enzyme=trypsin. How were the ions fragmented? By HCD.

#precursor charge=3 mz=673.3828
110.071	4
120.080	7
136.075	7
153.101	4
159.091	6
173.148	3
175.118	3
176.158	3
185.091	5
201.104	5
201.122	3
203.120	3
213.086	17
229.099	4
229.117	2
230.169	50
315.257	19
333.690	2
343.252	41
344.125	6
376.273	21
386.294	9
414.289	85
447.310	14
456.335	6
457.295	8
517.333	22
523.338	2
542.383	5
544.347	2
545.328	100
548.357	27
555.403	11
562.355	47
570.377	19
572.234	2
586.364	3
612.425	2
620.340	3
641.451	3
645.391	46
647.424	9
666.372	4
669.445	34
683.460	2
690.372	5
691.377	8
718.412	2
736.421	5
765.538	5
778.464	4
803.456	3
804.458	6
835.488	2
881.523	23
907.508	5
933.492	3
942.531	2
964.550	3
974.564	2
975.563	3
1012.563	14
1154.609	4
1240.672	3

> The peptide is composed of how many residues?
Peptide length = 14 residues.

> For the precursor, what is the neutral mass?
Result 2017.127 Da; calc: (m/z − 1.00728) × 3.

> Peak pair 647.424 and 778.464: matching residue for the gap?
Observed difference: 131.040. Matching residue: methionine (M). Residue mass: 131.040.

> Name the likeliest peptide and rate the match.
- [+229.1629]-INIVPDMVEMVTAK[+229.1629], probability 99%

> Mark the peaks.
230.169 tag ion | 315.257 a1 | 343.252 b1 | 344.125 int(PDM) | 376.273 y1 | 447.310 y2 | 457.295 b2 | 542.383 a3 | 548.357 y3 | 570.377 b3 | 572.234 int(PDMVE) | 641.451 a4 | 647.424 y4 | 669.445 b4 | 778.464 y5 | 881.523 b6 | 907.508 y6 | 1012.563 b7 | 1240.672 b9

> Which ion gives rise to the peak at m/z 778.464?
The peak at m/z 778.464 belongs to y5, i.e. the last 5 residues (MVTAK), charge 1+.

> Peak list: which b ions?
b1, b2, b3, b4, b6, b7 and b9.

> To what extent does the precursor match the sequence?
Using the theoretical m/z of 673.3859, one obtains an error of -4.5 ppm.

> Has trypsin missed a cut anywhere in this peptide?
Zero missed sites.